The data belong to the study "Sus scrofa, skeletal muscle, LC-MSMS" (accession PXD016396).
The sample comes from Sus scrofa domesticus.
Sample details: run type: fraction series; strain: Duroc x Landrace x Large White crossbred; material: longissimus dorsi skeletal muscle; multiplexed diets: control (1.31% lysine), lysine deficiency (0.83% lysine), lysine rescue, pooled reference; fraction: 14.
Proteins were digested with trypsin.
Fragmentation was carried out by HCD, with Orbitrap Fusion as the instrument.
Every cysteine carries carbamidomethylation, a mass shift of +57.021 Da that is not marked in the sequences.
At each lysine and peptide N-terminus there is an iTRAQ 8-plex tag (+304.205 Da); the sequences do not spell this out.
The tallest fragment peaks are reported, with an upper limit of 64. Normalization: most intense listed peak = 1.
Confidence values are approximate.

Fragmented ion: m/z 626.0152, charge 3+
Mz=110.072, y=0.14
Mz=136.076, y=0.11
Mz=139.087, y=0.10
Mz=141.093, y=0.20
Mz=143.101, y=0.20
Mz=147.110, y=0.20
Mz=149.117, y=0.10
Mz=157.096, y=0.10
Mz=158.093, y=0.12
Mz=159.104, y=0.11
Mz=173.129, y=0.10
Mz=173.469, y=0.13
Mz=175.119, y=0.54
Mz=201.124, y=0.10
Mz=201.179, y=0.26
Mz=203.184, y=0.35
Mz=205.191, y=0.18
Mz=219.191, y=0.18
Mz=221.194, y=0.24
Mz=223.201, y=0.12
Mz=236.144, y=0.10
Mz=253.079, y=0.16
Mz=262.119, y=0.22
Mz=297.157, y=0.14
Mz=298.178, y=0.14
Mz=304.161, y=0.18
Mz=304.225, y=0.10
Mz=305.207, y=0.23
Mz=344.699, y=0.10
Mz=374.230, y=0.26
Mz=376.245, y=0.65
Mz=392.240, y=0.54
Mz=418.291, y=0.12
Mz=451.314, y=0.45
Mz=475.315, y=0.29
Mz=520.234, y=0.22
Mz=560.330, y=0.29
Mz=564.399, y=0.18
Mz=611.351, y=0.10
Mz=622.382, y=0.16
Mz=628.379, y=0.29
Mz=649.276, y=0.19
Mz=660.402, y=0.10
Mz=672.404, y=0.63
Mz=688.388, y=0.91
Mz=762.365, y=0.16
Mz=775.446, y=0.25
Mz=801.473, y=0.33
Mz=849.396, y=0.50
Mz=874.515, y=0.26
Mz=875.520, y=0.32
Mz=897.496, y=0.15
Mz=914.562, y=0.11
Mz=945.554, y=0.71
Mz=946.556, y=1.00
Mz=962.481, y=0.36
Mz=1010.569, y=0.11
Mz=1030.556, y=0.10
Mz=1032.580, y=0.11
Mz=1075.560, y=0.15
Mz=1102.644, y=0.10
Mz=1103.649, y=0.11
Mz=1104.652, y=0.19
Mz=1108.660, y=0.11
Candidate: SPAQILISLESEER
How sure: 99%
Theoretical neutral mass: 1875.0256 Da
Matched intensity: 31%
Bond coverage: 11 of 13
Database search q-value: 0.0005
Fragment annotation:
175.119: y1
304.161: y2
520.234: y4
649.276: y5
762.365: y6
849.396: y7
962.481: y8
1075.560: y9
392.240: b1
560.330: b3
688.388: b4
801.473: b5
914.562: b6
158.093: y1-NH3
297.157: int PAQ